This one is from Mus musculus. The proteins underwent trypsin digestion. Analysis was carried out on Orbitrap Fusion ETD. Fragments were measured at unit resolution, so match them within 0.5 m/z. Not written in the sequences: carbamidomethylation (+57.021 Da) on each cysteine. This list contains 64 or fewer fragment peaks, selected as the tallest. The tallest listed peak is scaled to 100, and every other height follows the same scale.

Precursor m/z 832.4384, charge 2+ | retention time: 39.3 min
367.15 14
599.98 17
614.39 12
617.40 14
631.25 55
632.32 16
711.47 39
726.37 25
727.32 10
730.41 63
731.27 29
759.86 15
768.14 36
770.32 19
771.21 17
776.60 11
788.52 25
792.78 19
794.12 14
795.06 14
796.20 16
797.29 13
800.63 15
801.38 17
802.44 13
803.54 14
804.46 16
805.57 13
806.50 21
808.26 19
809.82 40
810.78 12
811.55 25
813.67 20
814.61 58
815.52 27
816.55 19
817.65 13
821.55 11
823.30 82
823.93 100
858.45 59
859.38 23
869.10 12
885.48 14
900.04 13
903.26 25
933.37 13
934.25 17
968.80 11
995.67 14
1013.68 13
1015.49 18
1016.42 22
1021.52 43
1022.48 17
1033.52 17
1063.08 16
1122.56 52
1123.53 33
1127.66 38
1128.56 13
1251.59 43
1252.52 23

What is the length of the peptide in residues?
Residues: 14.

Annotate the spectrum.
631.25: y5+ | 730.41: y6+ | 858.45: y7+ | 1021.52: y8+ | 1122.56: y9+ | 1251.59: y10+ | 711.47: y12++ | 768.14: y13++ | 806.50: b7+ | 1033.52: b9+ | 1015.49: b9-H2O+ | 1016.42: b9-NH3+ | 823.30: prec-H2O++ | 632.32: y5+ isotope | 731.27: y6+ isotope | 859.38: y7+ isotope | 1022.48: y8+ isotope | 1123.53: y9+ isotope | 1252.52: y10+ isotope

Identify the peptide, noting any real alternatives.
ELGIETYKVNVNER
Confidence in the match: 99%
Not ruled out: -

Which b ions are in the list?
b7 and b9.

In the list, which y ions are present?
y5, y6, y7, y8, y9, y10, y12 and y13.